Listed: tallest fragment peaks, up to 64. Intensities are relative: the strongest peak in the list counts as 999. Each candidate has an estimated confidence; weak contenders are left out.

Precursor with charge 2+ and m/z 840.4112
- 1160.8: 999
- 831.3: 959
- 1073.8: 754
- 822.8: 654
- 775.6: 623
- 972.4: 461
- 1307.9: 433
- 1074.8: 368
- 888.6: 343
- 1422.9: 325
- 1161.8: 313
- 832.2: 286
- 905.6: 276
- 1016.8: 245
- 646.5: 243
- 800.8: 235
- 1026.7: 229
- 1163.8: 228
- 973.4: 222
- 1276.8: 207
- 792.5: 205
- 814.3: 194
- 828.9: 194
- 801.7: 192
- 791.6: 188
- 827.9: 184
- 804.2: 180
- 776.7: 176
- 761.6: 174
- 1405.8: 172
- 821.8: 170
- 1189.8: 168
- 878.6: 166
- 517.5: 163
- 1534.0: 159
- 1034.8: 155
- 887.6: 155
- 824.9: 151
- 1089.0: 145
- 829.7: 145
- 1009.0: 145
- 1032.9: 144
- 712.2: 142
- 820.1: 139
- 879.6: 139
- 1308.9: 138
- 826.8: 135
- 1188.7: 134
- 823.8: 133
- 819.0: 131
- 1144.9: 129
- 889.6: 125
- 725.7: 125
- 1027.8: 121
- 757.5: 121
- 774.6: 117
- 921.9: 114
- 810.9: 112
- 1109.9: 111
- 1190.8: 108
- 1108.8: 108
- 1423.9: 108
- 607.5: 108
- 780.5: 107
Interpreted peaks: 517.5: y4, 646.5: y5, 775.6: y6, 888.6: y7, 1016.8: y8, 1073.8: y9, 1160.8: y10, 1307.9: y11, 1422.9: y12, 712.2: y12++, 761.6: y13++, 607.5: b6, 792.5: b8, 905.6: b9, 1034.8: b10, 1163.8: b11, 1276.8: b12, 1405.8: b13, 1534.0: b14, 774.6: b8-H2O, 887.6: b9-H2O, 831.3: p-H2O++, 776.7: y6 isotope, 889.6: y7 isotope, 1074.8: y9 isotope, 1161.8: y10 isotope, 1308.9: y11 isotope, 1423.9: y12 isotope
Top hit: TGVDFSGQIEELEQK
Confidence in the match: very strong, 99%
Runners-up: nothing close
Molecular formula: C72H114N18O28; Calculated mass: 1678.8050 Da; Share of listed intensity explained: 57%; Cleavages seen: 13 of 14; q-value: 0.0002; Taxon: Selaginella moellendorffii; Neutral mass: 1678.808 Da; Order taken from the database: T1-G2

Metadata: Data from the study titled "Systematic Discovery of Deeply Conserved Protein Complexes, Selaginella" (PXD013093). Sample organism: Selaginella moellendorffii. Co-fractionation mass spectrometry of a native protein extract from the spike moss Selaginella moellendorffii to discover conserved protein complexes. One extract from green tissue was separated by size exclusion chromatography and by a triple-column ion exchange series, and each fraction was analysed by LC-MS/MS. Experimental condition: run type: fraction series; material: green tissue; extract: native protein extract, size exclusion chromatography; fraction: SEC fraction 06. Protein digestion was performed with trypsin. The data come from Orbitrap Fusion Lumos. Expect fragment mass errors of up to 0.5 m/z.